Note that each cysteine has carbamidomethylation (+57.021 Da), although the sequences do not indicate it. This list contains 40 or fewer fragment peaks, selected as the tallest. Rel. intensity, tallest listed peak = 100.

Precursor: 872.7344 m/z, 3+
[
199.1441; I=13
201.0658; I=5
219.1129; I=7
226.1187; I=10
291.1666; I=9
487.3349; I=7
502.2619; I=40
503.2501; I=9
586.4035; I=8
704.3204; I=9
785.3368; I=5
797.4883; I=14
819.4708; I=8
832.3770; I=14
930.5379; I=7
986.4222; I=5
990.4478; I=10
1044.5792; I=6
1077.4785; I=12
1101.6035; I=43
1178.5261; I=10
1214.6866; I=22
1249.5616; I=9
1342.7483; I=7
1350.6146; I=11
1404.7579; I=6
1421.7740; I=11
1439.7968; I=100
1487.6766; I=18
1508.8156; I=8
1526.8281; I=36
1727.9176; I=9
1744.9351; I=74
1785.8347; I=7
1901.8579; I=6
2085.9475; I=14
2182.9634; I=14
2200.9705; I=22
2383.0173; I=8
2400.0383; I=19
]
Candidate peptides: {"VVW[Dioxidation]NNADNAIHTATSGTGASDPNSGK": 0.85, "something unlisted": 0.15}
PTMs: dioxidation on W3; Precursor error: -1.3 ppm; Share of listed intensity explained: 32%; Backbone bonds with an ion: 13 of 25; Protein: Putative blue (Type 1) copper domain protein (NVIE_027550, A0A060HVG4); Location: 102-127; Organism: Nitrososphaera viennensis; Measured neutral mass: 2615.181 Da
Interpreted peaks:
* 502.2619 = y5
* 2400.0383 = y24-18
* 1487.6766 = y16
* 832.3770 = y9
* 2085.9475 = y22
* 2182.9634 = y23-17
* 199.1441 = b2
* 1077.4785 = y12
* 1350.6146 = y15
* 1178.5261 = y13
* 990.4478 = y11
* 1249.5616 = y14
* 704.3204 = y7
* 291.1666 = y3
* 1785.8347 = y19

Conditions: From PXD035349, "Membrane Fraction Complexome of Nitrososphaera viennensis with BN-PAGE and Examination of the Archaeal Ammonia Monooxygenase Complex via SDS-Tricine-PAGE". The sample comes from Nitrososphaera viennensis EN76. The sample: strain: EN76; material: membrane fraction; medium: freshwater medium with ammonium chloride and pyruvate; setting: continuous bioreactor culture; extract: n-dodecyl-beta-D-maltoside solubilised membrane proteins, gel bands. Proteins were proteolysed with trypsin. These spectra were measured on Q Exactive HF. The software merged each recognised isotope cluster into one peak at charge 1.